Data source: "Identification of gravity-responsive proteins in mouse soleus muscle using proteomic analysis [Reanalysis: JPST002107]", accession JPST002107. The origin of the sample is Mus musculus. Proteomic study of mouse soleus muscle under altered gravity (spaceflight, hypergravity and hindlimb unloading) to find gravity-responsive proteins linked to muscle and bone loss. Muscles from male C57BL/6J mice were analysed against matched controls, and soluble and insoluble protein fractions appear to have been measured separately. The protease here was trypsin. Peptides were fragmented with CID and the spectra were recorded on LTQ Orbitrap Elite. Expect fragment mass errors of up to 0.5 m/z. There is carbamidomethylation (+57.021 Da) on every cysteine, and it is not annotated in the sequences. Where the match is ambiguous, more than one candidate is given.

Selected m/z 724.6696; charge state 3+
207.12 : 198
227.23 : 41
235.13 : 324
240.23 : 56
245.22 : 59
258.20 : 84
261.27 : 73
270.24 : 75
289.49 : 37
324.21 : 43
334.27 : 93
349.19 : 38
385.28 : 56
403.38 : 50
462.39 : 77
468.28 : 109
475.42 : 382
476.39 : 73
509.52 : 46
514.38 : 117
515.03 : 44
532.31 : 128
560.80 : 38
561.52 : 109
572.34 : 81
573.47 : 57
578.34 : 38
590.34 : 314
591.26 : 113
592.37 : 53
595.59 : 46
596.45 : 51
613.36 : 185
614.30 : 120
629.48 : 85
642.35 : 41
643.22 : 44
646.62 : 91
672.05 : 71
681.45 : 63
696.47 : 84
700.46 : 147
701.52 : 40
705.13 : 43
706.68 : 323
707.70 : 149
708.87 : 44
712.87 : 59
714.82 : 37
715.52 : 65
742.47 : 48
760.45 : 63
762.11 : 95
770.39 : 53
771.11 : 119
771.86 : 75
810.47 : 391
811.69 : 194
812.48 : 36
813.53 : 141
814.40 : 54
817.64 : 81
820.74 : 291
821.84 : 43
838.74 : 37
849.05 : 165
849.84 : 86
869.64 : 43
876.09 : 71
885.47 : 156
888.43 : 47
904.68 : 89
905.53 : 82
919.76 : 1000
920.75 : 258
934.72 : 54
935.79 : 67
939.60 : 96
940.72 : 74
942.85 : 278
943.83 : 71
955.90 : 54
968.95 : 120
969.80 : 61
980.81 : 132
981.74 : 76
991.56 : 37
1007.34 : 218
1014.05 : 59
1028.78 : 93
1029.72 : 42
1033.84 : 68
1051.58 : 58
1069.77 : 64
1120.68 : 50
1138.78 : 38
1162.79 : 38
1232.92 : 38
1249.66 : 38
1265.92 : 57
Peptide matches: {"GTEDEVEKYSESVKDAQEK as its M+1 isotope": "low, 60%", "GTEDEVEKYSESVKDAQ(deam)EK": "very low, 15%"}
The extra dalton could be deamidation or an isotope peak.
Peak assignments, taking the likeliest candidate:
475.42: y4
706.68: y12 2+
590.34: y5
820.74: y14 2+
942.85: y16 2+
1007.34: y17 2+
613.36: b6-H2O
849.05: b15 2+
700.46: y6-H2O
532.31: b5
771.11: y13 2+
514.38: b5-H2O or y13 3+
591.26: y5 isotope
939.60: b17-H2O 2+
762.11: y13-H2O 2+
904.68: y8
258.20: y2-H2O
572.34: y5-H2O
817.64: y7
270.24: b3-H2O
476.39: y4 isotope
760.45: b7
1051.58: b9
385.28: b4-H2O
403.38: b4
1120.68: y10
742.47: b7-H2O
888.43: b8
642.35: y11 2+
1138.78: b10